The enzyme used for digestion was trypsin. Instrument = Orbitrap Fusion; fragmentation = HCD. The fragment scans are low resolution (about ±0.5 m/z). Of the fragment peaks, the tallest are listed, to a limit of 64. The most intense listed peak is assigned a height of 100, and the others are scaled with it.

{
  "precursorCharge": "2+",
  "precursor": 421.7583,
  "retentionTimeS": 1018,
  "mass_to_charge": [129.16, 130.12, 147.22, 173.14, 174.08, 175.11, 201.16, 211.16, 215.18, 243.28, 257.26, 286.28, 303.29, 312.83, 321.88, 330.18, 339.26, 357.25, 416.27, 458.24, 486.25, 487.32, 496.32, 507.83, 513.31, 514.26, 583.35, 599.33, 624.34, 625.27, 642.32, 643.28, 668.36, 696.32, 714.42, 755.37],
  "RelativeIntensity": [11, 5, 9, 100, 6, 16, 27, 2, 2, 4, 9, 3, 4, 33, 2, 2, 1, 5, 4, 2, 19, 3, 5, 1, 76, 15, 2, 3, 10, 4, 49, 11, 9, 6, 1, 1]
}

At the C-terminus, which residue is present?
Lysine, written K.

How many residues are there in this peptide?
The peptide is 7 residues long.

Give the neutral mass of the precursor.
841.502 Da; that is (m/z − 1.00728) times 2.

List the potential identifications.
SIERPLK (prob. 0.99)

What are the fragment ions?
a(2) = 173.14, y(4) = 513.31, y(5) = 642.32, y(5)-H2O++ = 312.83, b(2) = 201.16, b(4) = 486.25, y(4) iso1 = 514.26, y(1)-H2O = 129.16, y(5) iso1 = 643.28, y(5)-H2O = 624.34, y(4)++ = 257.26, a(6) = 668.36, y(1) = 147.22, b(6) = 696.32, y(3) = 357.25, y(4)-NH3 = 496.32, y(2)-NH3 = 243.28, b(4) iso1 = 487.32, y(5)++ = 321.88, b(3) = 330.18, a(4) = 458.24, b(5) = 583.35, y(3)-H2O = 339.26

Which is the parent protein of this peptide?
Very-long-chain (3R)-3-hydroxyacyl-CoA dehydratase 2 (Hacd2, Q9D3B1), residues 76 to 82 (shared; other genes: 1).

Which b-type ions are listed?
b2, b3, b4, b5 and b6.

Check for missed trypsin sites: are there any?
No.